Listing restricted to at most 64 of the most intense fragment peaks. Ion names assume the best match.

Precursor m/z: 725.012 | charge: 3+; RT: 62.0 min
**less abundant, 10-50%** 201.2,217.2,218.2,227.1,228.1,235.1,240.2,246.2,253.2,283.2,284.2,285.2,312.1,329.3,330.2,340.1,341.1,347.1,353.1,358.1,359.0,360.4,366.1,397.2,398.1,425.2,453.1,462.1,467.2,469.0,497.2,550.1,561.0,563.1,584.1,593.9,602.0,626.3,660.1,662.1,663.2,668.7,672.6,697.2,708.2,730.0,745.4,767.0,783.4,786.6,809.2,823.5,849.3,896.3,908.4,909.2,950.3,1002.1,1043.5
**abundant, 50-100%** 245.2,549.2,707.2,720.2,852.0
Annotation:
ion	m/z
y14²⁺	852.0
b2	245.2
y5	549.2
b3	358.1
y15²⁺	908.4
y11²⁺	672.6
b4-H2O	453.1
y2	218.2
a2	217.2
y13²⁺	786.6
y9	1043.5
y8	896.3
y6	662.1
y12²⁺	730.0
y7	809.2
y4	462.1
y5 iso1	550.1
b3-H2O	340.1
b5-H2O	584.1
y3	347.1
Leading candidate: EDLLMLDHYFSFISDEAK
Probability correct: 0.99
Alternatives: none found
Modifications: none | Calculated monoisotopic mass: 2172.0085 Da | Explained intensity: 41% | Cleavages seen: 14 of 17 | Protein: HTH-type transcriptional repressor RghR (rghR, O32236) | Position in protein: 112-129 | Measured neutral mass: 2172.014 Da | Order taken from the database: E1-D2, H8-Y9, A17-K18

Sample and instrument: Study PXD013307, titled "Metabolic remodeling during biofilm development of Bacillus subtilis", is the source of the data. Sample from Bacillus subtilis subsp. subtilis NCIB 3610 = ATCC 6051 = DSM 10. The sample: strain: NCIB 3610; material: pellicle biofilm cells; time: 28 h. The protease here was trypsin. Method used for fragmentation: HCD. Low-resolution MS/MS; allow 0.5 m/z on fragment masses.